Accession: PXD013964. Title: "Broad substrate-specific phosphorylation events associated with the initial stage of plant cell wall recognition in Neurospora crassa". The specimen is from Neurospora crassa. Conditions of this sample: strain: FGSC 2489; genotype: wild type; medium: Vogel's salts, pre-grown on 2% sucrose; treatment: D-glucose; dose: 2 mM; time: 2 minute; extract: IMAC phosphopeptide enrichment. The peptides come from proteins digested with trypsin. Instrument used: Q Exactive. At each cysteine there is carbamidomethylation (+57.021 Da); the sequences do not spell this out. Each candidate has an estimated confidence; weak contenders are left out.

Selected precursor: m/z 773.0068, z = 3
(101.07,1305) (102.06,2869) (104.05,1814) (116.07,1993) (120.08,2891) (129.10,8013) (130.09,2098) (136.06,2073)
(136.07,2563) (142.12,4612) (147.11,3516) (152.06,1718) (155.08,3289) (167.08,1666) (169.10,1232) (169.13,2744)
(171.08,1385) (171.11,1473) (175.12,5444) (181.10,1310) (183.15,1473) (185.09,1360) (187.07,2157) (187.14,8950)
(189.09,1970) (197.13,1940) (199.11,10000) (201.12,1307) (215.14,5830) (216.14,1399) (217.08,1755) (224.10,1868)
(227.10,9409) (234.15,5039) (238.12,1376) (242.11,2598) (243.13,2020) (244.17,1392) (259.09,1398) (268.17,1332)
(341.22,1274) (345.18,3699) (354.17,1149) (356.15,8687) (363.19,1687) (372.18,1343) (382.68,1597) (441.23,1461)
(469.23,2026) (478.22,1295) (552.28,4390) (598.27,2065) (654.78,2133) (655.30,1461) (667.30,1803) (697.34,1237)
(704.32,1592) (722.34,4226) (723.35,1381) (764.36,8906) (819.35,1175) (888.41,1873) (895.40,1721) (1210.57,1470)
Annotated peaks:
* 147.11 = y1+
* 234.15 = y2+
* 363.19 = y3+
* 478.22 = y4+
* 722.34 = y6+
* 215.14 = b2+
* 441.23 = b4+
* 129.10 = y1-H2O+
* 130.09 = y1-NH3+
* 216.14 = y2-H2O+
* 345.18 = y3-H2O+
* 704.32 = y6-H2O+
* 888.41 = y8-H3PO4+
* 654.78 = y11-H3PO4++
* 197.13 = b2-H2O+
* 187.14 = a2+
* 354.17 = int. EEI-H2O
* 356.15 = int. PEE
* 372.18 = int. EEI
* 469.23 = int. PEEI
* 598.27 = int. PEEIE
* 697.34 = int. PEEIEV
* 102.06 = E immonium
* 120.08 = F immonium
Call: ITPEEIEVPRS[Phospho]PS[Phospho]PFDESK [0.99]
Mods: phosphorylation on S11 and phosphorylation on S13; Chemical formula: C95H151N23O40P2; Precursor mass error: +0.9 ppm; Share of listed intensity explained: 43%; Backbone bonds with an ion: 7 of 18; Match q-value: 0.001; Protein's organism: Neurospora crassa; Precursor neutral mass: 2315.999 Da; Order not fixed by the main ion series: I1-T2, P3-E4, E5-S13, P14-F15